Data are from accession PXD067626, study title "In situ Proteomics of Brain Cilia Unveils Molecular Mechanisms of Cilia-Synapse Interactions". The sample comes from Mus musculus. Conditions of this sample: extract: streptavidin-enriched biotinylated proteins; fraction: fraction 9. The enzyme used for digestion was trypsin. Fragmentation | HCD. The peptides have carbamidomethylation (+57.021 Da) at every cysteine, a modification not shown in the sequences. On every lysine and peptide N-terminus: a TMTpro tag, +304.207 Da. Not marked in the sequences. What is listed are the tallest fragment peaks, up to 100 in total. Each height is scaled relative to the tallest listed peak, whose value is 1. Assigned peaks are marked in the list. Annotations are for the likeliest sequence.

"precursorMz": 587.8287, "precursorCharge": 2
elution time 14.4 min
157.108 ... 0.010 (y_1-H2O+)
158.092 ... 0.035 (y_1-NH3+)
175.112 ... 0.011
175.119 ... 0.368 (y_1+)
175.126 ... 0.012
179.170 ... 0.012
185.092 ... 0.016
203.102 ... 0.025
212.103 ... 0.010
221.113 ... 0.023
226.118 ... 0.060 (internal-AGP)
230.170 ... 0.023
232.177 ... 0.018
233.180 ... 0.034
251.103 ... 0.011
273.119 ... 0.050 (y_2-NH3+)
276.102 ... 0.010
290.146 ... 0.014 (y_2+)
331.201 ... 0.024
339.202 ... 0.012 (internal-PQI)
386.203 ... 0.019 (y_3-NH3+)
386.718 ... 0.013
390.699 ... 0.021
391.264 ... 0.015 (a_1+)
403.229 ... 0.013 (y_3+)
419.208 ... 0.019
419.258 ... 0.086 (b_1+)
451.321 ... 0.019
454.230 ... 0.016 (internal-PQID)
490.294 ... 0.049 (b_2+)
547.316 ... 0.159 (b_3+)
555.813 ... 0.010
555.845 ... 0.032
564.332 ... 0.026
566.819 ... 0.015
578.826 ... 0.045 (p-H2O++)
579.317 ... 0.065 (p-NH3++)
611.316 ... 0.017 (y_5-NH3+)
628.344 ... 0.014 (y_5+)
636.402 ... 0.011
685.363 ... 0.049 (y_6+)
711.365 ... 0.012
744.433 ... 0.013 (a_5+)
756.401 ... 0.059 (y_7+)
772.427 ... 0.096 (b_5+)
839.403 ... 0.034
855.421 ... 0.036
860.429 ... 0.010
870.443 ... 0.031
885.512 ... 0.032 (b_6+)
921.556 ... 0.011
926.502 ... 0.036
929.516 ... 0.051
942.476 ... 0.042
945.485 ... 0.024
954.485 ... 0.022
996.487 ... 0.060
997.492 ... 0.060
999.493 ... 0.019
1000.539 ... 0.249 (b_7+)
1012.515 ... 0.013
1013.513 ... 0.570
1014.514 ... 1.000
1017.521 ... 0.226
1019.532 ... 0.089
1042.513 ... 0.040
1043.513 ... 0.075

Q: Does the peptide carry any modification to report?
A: No reportable modification.

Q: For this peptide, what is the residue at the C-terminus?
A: Arginine [R].

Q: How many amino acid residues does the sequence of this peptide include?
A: 8 residues in total.

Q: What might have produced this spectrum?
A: NAGPQIDR 99%

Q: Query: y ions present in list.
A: y1, y2, y3, y5, y6 and y7.